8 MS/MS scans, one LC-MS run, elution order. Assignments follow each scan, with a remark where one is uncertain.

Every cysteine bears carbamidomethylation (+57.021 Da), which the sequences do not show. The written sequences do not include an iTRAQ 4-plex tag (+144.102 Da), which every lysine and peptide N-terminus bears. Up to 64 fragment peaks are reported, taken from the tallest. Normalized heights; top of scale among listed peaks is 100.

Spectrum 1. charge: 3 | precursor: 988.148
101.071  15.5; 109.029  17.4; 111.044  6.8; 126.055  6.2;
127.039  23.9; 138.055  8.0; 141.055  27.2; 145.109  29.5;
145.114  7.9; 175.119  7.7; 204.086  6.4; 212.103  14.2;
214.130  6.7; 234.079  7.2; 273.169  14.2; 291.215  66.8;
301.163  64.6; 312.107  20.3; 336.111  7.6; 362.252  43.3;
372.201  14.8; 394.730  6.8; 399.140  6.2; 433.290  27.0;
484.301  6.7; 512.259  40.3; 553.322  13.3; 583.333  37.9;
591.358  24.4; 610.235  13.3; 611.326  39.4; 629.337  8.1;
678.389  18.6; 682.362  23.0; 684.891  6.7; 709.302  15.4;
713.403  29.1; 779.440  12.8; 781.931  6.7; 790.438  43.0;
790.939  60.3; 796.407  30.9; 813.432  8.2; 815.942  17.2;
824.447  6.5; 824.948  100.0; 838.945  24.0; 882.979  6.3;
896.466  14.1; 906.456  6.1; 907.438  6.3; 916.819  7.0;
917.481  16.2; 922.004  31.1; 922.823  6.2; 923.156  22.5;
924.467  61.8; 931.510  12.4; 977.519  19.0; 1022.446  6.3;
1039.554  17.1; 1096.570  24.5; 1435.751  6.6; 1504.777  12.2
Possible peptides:
1) S(ph)SPNVANQPPS(ph)PGGKGPYTSGTAAK - 0.45
2) SS(ph)PNVANQPPS(ph)PGGKGPYTSGTAAK - 0.40
The fragments leave the site open.
Fragment matches, assuming the first:
  824.95 y15-H3PO4²⁺
  291.22 y1
  301.16 b2-H3PO4
  924.47 b8-H3PO4
  790.94 y14²⁺ iso1
  362.25 y2
  790.44 y14²⁺
  512.26 b4-H3PO4
  611.33 b5-H3PO4
  922.00 y17-H3PO4²⁺
  796.41 b7-H3PO4
  145.11 intact tag
  713.40 y12²⁺
  433.29 y3
  1096.57 y10
  591.36 y5
  682.36 b6-H3PO4
  312.11 b1
  678.39 y6
  1039.55 y9
  101.07 imm. Q
  709.30 b5
  212.10 internal PN
  610.24 b4
  779.44 y7
  684.89 y11²⁺
  781.93 y14-NH3²⁺
  484.30 internal PGGK
  1022.45 b8
  399.14 b2

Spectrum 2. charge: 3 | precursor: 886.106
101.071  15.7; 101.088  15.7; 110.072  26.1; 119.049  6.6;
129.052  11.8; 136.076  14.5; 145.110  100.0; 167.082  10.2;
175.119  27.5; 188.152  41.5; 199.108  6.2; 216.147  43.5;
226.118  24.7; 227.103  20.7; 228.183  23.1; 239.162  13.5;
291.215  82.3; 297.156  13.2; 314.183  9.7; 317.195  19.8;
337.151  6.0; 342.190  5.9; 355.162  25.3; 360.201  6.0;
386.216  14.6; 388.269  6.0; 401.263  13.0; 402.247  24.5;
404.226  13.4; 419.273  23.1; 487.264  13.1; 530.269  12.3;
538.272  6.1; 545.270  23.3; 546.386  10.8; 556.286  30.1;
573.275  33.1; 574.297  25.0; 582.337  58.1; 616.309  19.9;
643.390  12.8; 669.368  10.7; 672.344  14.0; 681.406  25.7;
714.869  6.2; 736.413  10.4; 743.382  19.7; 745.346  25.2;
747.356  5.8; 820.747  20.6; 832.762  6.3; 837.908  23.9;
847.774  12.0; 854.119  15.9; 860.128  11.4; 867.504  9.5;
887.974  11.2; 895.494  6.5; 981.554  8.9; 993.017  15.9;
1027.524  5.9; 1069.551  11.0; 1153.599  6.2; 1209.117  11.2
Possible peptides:
1) ATSTS(ph)PNSQSSKMNSVVYQK - 0.85
2) ATST(ph)SPNSQSSKMNSVVYQK - 0.10
The fragments leave the site open.
Fragment matches, assuming the first:
  145.11 intact tag
  291.22 y1
  582.34 y3
  216.15 b1
  188.15 a1
  681.41 y4
  574.30 b5-H3PO4
  402.25 y2-NH3
  419.27 y2
  317.20 b2
  993.02 y15²⁺
  101.07 imm. Q
  386.22 b3-H2O
  136.08 imm. Y
  404.23 b3
  487.26 b4-H2O
  401.26 y2-H2O
  736.41 y10²⁺
  867.50 y6
  981.55 y7
  1027.52 y16-H3PO4²⁺

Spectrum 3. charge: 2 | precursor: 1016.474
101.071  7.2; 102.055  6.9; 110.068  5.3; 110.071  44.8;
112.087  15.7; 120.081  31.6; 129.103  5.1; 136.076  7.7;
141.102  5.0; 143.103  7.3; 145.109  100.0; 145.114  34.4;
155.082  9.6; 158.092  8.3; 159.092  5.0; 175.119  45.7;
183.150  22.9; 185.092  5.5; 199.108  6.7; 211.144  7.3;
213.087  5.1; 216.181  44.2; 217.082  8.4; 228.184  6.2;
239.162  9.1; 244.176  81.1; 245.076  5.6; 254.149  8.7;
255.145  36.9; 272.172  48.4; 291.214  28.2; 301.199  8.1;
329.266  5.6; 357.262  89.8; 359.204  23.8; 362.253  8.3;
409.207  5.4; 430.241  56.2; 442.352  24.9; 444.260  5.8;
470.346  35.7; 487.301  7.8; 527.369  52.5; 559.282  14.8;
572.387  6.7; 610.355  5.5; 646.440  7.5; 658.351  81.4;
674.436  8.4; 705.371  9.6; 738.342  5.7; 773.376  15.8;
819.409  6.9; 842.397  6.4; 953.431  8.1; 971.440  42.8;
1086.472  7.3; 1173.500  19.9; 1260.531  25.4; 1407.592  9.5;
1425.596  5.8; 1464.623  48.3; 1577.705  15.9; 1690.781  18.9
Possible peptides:
1) VLLGFSSDES(ph)DVEASPR - 0.98
Fragment matches:
  145.11 intact tag
  357.26 b2
  658.35 y6
  244.18 b1
  430.24 y4
  527.37 b4
  272.17 y2
  1464.62 y14-H3PO4
  175.12 y1
  216.18 a1
  971.44 y9-H3PO4
  255.15 y2-NH3
  470.35 b3
  120.08 imm. F
  1260.53 y12-H3PO4
  442.35 a3
  359.20 y3
  1173.50 y11-H3PO4
  1690.78 y16-H3PO4
  1577.71 y15-H3PO4
  773.38 y7
  112.09 imm. R-NH3
  559.28 y5
  1407.59 y13-H3PO4
  217.08 internal DE-CO
  674.44 b5
  158.09 y1-NH3
  646.44 a5
  1086.47 y10-H3PO4
  102.06 imm. E
  842.40 y8-H3PO4
  245.08 internal DE
  329.27 a2
  185.09 internal SP

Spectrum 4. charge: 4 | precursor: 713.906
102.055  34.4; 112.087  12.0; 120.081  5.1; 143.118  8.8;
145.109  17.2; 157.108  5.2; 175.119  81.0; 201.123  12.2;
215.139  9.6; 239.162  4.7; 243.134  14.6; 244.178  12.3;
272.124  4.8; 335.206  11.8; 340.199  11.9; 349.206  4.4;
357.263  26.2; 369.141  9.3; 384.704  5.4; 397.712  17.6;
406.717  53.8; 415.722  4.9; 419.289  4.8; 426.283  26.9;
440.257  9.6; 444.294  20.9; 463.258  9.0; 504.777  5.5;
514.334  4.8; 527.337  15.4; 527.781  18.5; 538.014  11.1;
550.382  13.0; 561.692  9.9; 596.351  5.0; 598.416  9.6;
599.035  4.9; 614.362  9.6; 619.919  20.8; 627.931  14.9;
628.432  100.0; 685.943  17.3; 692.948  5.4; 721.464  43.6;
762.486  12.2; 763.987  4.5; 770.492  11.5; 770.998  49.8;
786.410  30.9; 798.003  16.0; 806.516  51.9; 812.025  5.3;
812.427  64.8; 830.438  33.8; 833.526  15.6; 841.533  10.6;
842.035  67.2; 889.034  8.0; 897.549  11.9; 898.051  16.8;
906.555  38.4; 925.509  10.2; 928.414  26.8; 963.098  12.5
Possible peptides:
1) VLSTS(ph)TDLEAAVADALKKPVRR - 0.50
2) VLST(ph)STDLEAAVADALKKPVRR - 0.20
3) VLS(ph)TSTDLEAAVADALKKPVRR - 0.15
4) VLSTST(ph)DLEAAVADALKKPVRR - 0.10
The fragments leave the site open.
Fragment matches, assuming the first:
  628.43 y8²⁺
  175.12 y1
  842.04 y13²⁺
  806.52 y12²⁺
  771.00 y11²⁺
  721.46 y10²⁺
  906.56 y14²⁺
  102.06 imm. E
  830.44 b7-H3PO4
  426.28 b3-H2O
  928.41 b7
  357.26 b2
  444.29 b3
  619.92 y8-NH3²⁺
  685.94 y9²⁺
  145.11 intact tag
  898.05 y14-NH3²⁺
  798.00 y12-NH3²⁺
  833.53 y13-NH3²⁺
  527.34 y4
  243.13 internal LE
  963.10 y15²⁺
  244.18 b1
  762.49 y11-NH3²⁺
  201.12 internal LS
  112.09 imm. R-NH3
  897.55 y14-H2O²⁺
  538.01 y12³⁺
  561.69 y13³⁺
  215.14 internal LE-CO
  614.36 b5-H3PO4
  157.11 y1-H2O
  419.29 y8³⁺
  514.33 y11³⁺
  272.12 internal EAA

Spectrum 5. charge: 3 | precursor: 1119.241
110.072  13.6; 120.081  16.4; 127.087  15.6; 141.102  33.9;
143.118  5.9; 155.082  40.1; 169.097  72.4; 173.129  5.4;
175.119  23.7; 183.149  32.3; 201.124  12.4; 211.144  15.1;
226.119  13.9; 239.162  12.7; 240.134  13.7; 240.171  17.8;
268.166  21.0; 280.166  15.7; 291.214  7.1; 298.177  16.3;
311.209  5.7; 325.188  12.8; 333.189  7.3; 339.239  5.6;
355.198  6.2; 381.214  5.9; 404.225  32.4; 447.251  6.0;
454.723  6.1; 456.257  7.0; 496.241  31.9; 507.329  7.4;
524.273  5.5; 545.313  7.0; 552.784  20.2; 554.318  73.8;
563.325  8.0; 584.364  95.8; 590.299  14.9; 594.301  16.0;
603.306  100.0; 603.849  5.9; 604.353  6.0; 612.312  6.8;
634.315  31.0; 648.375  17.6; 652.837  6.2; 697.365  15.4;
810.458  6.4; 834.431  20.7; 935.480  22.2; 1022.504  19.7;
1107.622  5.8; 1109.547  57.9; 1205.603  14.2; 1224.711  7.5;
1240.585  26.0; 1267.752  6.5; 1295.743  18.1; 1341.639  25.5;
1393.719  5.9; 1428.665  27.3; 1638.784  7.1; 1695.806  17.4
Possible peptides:
1) RTLS(ph)PETITVAPAVGPLSTMSSTTVTEAGTR - 0.90
2) RT(ph)LSPETITVAPAVGPLSTMSSTTVTEAGTR - 0.05
The fragments leave the site open.
Fragment matches, assuming the first:
  603.31 b9-H2O²⁺
  584.36 b4-H3PO4
  169.10 internal AP
  1109.55 y11
  155.08 internal GP
  141.10 internal AP-CO
  404.23 y4
  183.15 internal PL-CO
  496.24 b7-H2O²⁺
  634.32 y6
  1428.67 y14
  1240.59 y12
  1341.64 y13
  175.12 y1
  935.48 y9
  268.17 internal VAP
  834.43 y8
  552.78 b8-H2O²⁺
  1022.50 y10
  1295.74 b11-H3PO4
  648.38 b11-H3PO4²⁺
  298.18 internal PLS
  280.17 internal PLS-H2O
  127.09 internal GP-CO
  697.37 b11²⁺
  211.14 internal PL
  1205.60 b9-H2O
  240.13 internal APA
  325.19 internal PAVG
  201.12 internal TV
  563.33 b9-H3PO4²⁺
  1224.71 b10-H3PO4
  333.19 y3
  456.26 b7-H3PO4²⁺
  612.31 b9²⁺
  810.46 b6-H3PO4
  652.84 b10-H2O²⁺
  355.20 internal GPLS
  454.72 b6²⁺
  1393.72 b11
  173.13 internal TV-CO

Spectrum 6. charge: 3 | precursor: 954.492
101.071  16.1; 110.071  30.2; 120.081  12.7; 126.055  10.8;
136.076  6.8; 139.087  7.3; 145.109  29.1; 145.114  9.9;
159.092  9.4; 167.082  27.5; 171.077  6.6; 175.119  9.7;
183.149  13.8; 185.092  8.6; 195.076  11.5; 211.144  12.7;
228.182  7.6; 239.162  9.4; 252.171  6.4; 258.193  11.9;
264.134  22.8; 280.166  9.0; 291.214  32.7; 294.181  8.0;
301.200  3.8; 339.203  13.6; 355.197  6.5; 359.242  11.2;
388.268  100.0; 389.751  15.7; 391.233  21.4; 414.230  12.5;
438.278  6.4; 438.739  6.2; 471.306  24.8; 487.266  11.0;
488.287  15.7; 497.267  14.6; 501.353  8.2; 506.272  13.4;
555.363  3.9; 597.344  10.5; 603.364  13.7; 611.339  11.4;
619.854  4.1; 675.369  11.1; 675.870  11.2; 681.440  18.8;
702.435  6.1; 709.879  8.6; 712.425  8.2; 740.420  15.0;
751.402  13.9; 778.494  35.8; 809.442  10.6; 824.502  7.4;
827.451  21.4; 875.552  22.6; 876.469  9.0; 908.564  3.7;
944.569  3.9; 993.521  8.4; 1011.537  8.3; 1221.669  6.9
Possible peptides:
1) LTPFHSPSPLQSTALS(ph)PPPLT(ph)PK - 0.55
2) LTPFHSPSPLQS(ph)TALSPPPLT(ph)PK - 0.40
The fragments leave the site open.
Fragment matches, assuming the first:
  388.27 y2
  778.49 y6-H3PO4
  291.21 y1
  110.07 imm. H
  145.11 intact tag
  167.08 internal SP-H2O
  471.31 y3-H3PO4
  875.55 y7-H3PO4
  827.45 b6
  681.44 y5-H3PO4
  101.07 imm. Q
  389.75 y6-H3PO4²⁺
  740.42 b5
  497.27 b8-H2O²⁺
  183.15 internal PL-CO
  603.36 b4
  339.20 internal PLQ
  506.27 b8²⁺
  120.08 imm. F
  211.14 internal PL
  414.23 b6²⁺
  258.19 b1
  611.34 b10²⁺
  675.87 b11²⁺ iso1
  359.24 b2
  675.37 b11²⁺
  487.27 y7²⁺
  809.44 b6-H2O
  876.47 y6
  185.09 internal SP
  709.88 b12-H2O²⁺
  993.52 b8-H2O
  1011.54 b8
  712.43 a5
  1221.67 b10
  438.74 y6²⁺

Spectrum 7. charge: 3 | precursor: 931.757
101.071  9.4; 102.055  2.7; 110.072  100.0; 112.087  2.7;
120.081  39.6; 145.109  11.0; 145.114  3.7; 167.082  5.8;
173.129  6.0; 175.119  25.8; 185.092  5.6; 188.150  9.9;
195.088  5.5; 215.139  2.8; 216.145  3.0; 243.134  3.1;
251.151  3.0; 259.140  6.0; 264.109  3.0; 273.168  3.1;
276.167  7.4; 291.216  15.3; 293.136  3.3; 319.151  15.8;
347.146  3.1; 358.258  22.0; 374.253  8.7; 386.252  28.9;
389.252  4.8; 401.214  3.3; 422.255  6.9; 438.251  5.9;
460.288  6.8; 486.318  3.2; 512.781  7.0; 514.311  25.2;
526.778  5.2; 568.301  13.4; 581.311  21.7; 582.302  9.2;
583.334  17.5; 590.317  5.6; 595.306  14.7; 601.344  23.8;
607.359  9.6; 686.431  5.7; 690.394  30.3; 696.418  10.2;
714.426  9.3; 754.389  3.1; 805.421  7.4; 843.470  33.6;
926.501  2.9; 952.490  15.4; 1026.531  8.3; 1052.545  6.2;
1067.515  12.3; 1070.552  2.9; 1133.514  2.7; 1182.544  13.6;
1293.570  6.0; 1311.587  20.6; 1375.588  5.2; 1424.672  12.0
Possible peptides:
1) AGLQSLETS(ph)GHLEDDFDM(ox)FALTR - 0.65
2) AGLQSLET(ph)SGHLEDDFDM(ox)FALTR - 0.35
The fragments leave the site open.
Fragment matches, assuming the first:
  110.07 imm. H
  120.08 imm. F
  843.47 b7
  690.39 y6-CH4SO
  386.25 b3
  175.12 y1
  514.31 b4
  601.34 b5
  358.26 a3
  1311.59 y11-CH4SO
  583.33 b5-H2O
  952.49 y8-CH4SO
  1182.54 y10-CH4SO
  1067.52 y9-CH4SO
  1424.67 y12-CH4SO
  145.11 intact tag
  696.42 b6-H2O
  188.15 a1
  607.36 y5
  101.07 imm. Q
  714.43 b6
  276.17 y2
  805.42 y7-CH4SO
  460.29 y4
  259.14 y2-NH3
  686.43 a6
  195.09 internal GH
  1375.59 y11
  389.25 y3
  486.32 a4
  273.17 b2
  754.39 y6
  243.13 internal LE
  251.15 internal HL
  216.15 b1
  926.50 b8-H2O
  1070.55 b10-H3PO4
  215.14 internal LT
  112.09 imm. R-NH3
  102.06 imm. E

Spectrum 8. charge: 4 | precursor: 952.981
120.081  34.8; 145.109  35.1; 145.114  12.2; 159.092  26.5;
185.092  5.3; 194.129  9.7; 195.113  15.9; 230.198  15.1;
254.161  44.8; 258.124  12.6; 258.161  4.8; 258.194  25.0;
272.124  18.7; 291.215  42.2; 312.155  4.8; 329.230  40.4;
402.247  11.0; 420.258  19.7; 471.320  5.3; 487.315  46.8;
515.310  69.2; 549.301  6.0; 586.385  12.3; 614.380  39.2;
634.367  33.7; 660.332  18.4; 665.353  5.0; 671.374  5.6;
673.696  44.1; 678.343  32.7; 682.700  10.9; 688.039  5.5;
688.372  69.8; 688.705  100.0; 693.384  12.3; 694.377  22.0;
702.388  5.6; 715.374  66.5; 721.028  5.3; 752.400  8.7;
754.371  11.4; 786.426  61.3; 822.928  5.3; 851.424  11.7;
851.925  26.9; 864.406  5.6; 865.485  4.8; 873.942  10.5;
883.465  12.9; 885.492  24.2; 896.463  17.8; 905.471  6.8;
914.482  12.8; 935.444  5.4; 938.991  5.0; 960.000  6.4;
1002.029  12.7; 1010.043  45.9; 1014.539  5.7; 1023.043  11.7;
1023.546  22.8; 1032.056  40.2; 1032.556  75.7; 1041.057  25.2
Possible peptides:
1) LAWVGDVFTTT(ph)PTDPRPLTSPLRQAADEEEK - 0.50
2) LAWVGDVFTT(ph)TPTDPRPLTSPLRQAADEEEK - 0.15
3) LAWVGDVFTTTPTDPRPLTS(ph)PLRQAADEEEK - 0.15
4) LAWVGDVFTTTPT(ph)DPRPLTSPLRQAADEEEK - 0.10
The fragments leave the site open.
Fragment matches, assuming the first:
  1032.56 b8
  515.31 b3
  715.37 y11²⁺
  786.43 b6
  487.32 a3
  254.16 internal PR
  291.22 y1
  329.23 b2
  1032.06 y17-H2O²⁺
  614.38 b4
  145.11 intact tag
  120.08 imm. F
  678.34 y4
  159.09 imm. W
  1041.06 y17²⁺
  258.19 b1
  885.49 b7
  694.38 y17³⁺
  420.26 y2
  272.12 internal VGD
  660.33 y4-H2O
  230.20 a1
  914.48 y15²⁺
  258.12 internal AW
  586.39 a4
  402.25 y2-H2O
  905.47 y15-H2O²⁺
  549.30 y3
  864.41 y6
  935.44 y7
  185.09 internal SP

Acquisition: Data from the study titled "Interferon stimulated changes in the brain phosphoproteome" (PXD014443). The sample was taken from Mus musculus. The study asks how type I interferon (IFN-α) changes protein phosphorylation in the brain. Primary mouse microglia and astrocytes were treated with IFN-α for 0, 5, 15 and 30 min, and cerebella of transgenic GIFN39 mice with brain-targeted IFN-α production were compared with wild-type mice. Conditions were multiplexed with isobaric labels, and peptides were split into phospho-enriched and non-phosphorylated populations with HILIC fractionation. Sample conditions: material: primary astrocytes; extract: singly phosphorylated peptides; fraction: 2. Protease: trypsin. The measurements were made on Q Exactive.